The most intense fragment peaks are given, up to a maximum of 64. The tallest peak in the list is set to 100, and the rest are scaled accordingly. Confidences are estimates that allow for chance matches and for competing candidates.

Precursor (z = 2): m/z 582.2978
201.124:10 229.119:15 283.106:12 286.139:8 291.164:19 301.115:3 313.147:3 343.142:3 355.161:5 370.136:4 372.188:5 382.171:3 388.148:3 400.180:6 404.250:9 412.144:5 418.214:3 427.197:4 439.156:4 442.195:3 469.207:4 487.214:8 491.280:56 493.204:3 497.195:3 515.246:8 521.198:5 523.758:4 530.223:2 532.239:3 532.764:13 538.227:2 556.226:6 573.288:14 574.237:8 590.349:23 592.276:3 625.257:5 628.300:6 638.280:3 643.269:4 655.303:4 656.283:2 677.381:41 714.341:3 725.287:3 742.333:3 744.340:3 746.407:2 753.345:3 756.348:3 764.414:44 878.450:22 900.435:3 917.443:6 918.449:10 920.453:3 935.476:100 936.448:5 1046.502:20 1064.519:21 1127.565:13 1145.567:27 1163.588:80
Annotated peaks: 201.124 [a2+]; 229.119 [b2+]; 286.139 [b3+]; 291.164 [y3+]; 301.115 [internal EGN]; 372.188 [a4+]; 382.171 [b4-H2O+]; 388.148 [internal EGNS]; 400.180 [b4+]; 404.250 [y4+]; 469.207 [b5-H2O+]; 487.214 [b5+]; 491.280 [y5+]; 523.758 [y11-H2O++]; 532.764 [y11++]; 556.226 [b6-H2O+]; 573.288 [prec-H2O++]; 574.237 [b6+]; 590.349 [y6+]; 655.303 [b7-H2O+]; 656.283 [b7-NH3+]; 677.381 [y7+]; 742.333 [b8-H2O+]; 746.407 [y8-H2O+]; 764.414 [y8+]; 878.450 [y9+]; 918.449 [y10-NH3+]; 935.476 [y10+]; 1046.502 [y11-H2O+]; 1064.519 [y11+]; 1163.588 [prec+]
First choice: VEGNSSVSISGK
Estimated probability: 0.99
Other possibilities: -
Chemical formula: C47H82N14O20
Monoisotopic mass: 1162.5830 Da
Mass error: -1.7 ppm
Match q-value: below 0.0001
Measured neutral mass: 1162.581 Da
Residues the ladder does not order: S10-K12

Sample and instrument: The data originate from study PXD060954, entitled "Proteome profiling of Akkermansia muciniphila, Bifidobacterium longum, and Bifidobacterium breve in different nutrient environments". The analysed material came from Akkermansia muciniphila ATCC BAA-835. Conditions of this sample: strain: ATCC BAA-835; treatment: monoculture; medium: BHI base medium; material: cell pellet; time: 24 h. Protease for the digest: trypsin. Spectra from timsTOF Pro.